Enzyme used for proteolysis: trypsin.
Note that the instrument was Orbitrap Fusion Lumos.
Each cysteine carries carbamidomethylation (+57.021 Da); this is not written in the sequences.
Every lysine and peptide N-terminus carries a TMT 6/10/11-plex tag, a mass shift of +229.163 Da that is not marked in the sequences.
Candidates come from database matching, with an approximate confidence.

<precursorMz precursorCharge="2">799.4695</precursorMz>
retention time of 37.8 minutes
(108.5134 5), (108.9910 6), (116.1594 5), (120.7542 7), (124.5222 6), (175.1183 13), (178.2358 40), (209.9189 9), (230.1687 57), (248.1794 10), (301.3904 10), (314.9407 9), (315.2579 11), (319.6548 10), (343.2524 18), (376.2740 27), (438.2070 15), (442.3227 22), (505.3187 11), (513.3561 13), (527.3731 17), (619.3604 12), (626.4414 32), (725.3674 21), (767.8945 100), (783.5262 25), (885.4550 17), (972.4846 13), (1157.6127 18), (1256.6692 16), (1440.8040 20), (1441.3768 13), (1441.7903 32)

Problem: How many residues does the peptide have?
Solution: Its length is 10 residues.

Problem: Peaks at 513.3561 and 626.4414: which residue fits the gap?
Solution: The peaks are 113.0853 apart, matching leucine or isoleucine (L/I) with residue mass 113.0841.

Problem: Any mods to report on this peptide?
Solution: No.

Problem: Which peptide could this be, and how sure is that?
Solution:
1. LVALSHENEK, probability 0.99

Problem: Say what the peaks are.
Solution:
230.17,intact tag
315.26,a1
343.25,b1
376.27,y1
442.32,b2
505.32,y2
513.36,b3
619.36,y3
626.44,b4
885.46,y5
972.48,y6

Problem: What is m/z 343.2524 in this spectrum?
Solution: m/z 343.2524: b1, the first residue (L), charge 1+.

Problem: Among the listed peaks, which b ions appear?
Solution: b1, b2, b3 and b4.

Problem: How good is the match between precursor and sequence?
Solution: Error in ppm: +0.2 (calculated m/z 799.4693).

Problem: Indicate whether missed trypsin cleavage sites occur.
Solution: Zero.